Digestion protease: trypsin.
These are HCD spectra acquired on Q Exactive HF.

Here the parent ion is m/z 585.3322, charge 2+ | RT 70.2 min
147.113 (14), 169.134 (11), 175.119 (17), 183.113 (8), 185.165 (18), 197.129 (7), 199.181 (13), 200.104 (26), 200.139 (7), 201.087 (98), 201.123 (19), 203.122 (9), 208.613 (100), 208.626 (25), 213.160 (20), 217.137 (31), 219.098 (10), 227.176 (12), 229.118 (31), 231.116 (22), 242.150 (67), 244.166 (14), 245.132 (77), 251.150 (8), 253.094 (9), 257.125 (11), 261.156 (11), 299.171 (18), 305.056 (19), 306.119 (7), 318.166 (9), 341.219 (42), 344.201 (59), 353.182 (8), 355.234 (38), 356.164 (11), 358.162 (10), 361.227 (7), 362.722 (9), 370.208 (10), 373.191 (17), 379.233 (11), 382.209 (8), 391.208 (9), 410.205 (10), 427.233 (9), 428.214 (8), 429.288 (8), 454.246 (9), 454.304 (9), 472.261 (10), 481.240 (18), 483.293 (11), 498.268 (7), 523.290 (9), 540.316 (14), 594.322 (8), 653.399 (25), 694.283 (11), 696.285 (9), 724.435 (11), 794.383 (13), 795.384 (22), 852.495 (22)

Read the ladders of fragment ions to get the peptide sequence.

Precursor m/z 585.3322 at 2+ works out to 1168.650 Da neutral mass.

From a start of one proton (1.007), the b ions read from the N-terminal end:
b2 227.176: +226.169 = maybe L/I + L/I
b3 355.234: +128.058 = Q
b4 483.293: +128.059 = Q
b5 540.316: +57.023 = G
b6 653.399: +113.083 = L/I
b7 724.435: +71.036 = A
b8 852.495: +128.060 = Q
From the last b ion up to MH+ less water: 299.15 = a gap that may be L/I + W (this step gives no order)

Combined: {226.169}QQGLAQ{299.15}. These steps give only the mass of each gap. Each L may be isoleucine.

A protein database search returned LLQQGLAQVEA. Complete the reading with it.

226.169: LL, 226.168 by calculation
299.15: VEA, 299.148 by calculation
Its calculated mass is 1168.645 Da, and the precursor gives 1168.650.

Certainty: firm
Fragment annotation: y2-H2O 201.087, internal GLA 242.150, b3 355.234, b6 653.399, b8 852.495, internal QGL 299.171, b5 540.316, a2 199.181, b2 227.176, b4 483.293, b7 724.435, y2 219.098, internal LQQ 370.208, y3 318.166, internal LQQG 427.233, b5-NH3 523.290, y4-H2O 428.214